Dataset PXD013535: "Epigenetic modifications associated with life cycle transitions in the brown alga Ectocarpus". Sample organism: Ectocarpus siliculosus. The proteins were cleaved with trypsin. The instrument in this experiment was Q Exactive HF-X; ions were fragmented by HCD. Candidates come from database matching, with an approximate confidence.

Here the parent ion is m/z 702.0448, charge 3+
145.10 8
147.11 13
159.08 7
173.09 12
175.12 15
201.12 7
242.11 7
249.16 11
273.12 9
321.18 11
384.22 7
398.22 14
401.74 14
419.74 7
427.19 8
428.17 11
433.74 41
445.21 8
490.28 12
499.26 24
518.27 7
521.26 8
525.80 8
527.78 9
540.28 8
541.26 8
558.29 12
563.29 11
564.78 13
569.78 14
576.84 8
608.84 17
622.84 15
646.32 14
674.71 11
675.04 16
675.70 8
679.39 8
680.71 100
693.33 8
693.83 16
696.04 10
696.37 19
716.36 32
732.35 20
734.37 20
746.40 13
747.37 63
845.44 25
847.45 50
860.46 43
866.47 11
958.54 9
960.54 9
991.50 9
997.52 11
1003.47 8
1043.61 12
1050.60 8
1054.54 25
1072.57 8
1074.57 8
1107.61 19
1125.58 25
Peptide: HGRIAM(ox)LAIAGHLTQQNTR
Reliability: 0.99
Molecular formula: C88H150N32O26S
Neutral mass: 2103.113 Da
Order not shown by the fragments: H1-L7, Q16-T18
Peak assignments:
- 175.12: y1
- 518.27: y4
- 646.32: y5
- 747.37: y6
- 860.46: y7
- 997.52: y8
- 499.26: y8^2
- 1054.54: y9
- 527.78: y9^2
- 1125.58: y10
- 563.29: y10^2
- 398.22: b7^2
- 866.47: b8
- 433.74: b8^2
- 490.28: b9^2
- 1050.60: b10
- 525.80: b10^2
- 1107.61: b11
- 622.84: b12^2
- 679.39: b13^2
- 1043.61: b11-CH4SO
- 680.71: prec-CH4SO^3
- 696.04: prec-H2O^3
- 696.37: prec-NH3^3